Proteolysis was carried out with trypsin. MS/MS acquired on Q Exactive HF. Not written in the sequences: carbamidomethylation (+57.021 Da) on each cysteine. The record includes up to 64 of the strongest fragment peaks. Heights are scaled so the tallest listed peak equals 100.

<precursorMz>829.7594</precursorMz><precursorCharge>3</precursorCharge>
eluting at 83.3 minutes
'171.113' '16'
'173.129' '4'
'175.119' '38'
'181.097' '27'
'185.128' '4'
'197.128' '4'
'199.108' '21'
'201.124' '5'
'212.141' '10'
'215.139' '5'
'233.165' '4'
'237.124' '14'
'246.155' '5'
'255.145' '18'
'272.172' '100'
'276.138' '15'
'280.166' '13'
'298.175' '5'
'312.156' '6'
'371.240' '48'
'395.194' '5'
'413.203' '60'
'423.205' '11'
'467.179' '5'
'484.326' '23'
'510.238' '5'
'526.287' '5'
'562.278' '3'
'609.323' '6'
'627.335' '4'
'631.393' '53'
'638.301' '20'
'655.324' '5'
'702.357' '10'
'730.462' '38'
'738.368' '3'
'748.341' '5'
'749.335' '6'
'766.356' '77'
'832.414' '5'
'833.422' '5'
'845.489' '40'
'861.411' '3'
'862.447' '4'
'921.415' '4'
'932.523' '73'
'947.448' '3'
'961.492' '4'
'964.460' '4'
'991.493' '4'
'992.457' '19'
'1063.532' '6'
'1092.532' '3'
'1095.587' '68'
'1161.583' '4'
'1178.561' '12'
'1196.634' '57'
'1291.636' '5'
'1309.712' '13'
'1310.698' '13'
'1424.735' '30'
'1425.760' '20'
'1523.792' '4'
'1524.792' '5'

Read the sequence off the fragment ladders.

The precursor at m/z 829.7594 with charge 3+ has a neutral mass of 2486.256 Da.

Take water plus a proton (19.018) as the start and read the y series from the C-terminus:
y1 175.119: +156.101 = R
y2 272.172: +97.053 = P
y3 371.240: +99.068 = V
y4 484.326: +113.086 = L/I
y5 631.393: +147.067 = F
y6 730.462: +99.069 = V
y7 845.489: +115.027 = D
y8 932.523: +87.034 = S
y9 1095.587: +163.064 = Y
y10 1196.634: +101.047 = T
y11 1309.712: +113.078 = L/I
y12 1424.735: +115.023 = D
y13 1523.792: +99.057 = V
Intact peptide (MH+) less the final y ion: 963.47 = a stretch that the mass alone does not identify

b series | from N-terminus | start H+ (1.007):
b2 276.138: +275.131 = a gap, perhaps F + Q, or K + M(+15.99)
b3 423.205: +147.067 = F
b4 510.238: +87.033 = S
b? 638.301: +128.063 = a gap, perhaps Q, or A + G
b? 766.356: +128.055 = Q
b? 964.460: +198.104 = a gap, perhaps P + T
b? 1063.532: +99.072 = V
b? 1178.561: +115.029 = D
b? 1291.636: +113.075 = L/I

Sequence with mass gaps: (275.131 Da)FS(128.063 Da)Q(198.104 Da)VDLTYSDVFLVPR. Read L as L or I.

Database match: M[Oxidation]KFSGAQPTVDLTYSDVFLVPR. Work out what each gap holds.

The gap of 275.131 is M[Oxidation]K, calculated 275.130.
The gap of 128.063 is GA, calculated 128.059.
The gap of 198.104 is PT, calculated 198.100.
Total: 2486.252 Da calculated, 2486.256 Da from the precursor.

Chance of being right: 99%
Peak annotations:
171.113  int(PT-CO)
173.129  int(TV-CO)
175.119  y1
181.097  int(PT-H2O)
197.128  int(VP)
199.108  int(PT)
201.124  int(TV)
212.141  b2-CH4SO
215.139  int(LT)
255.145  y2-NH3
272.172  y2
276.138  b2
280.166  int(PTV-H2O)
298.175  int(PTV)
371.240  y3
413.203  int(PTVD)
423.205  b3
467.179  int(TYSD)
484.326  y4
510.238  b4
526.287  int(PTVDL)
627.335  int(PTVDLT)
631.393  y5
638.301  b6
702.357  b7-CH4SO
730.462  y6
748.341  b7-H2O
749.335  b7-NH3
766.356  b7
845.489  y7
932.523  y8
964.460  b9
1063.532  b10
1095.587  y9
1178.561  b11
1196.634  y10
1291.636  b12
1309.712  y11
1424.735  y12
1523.792  y13
1524.792  y13+i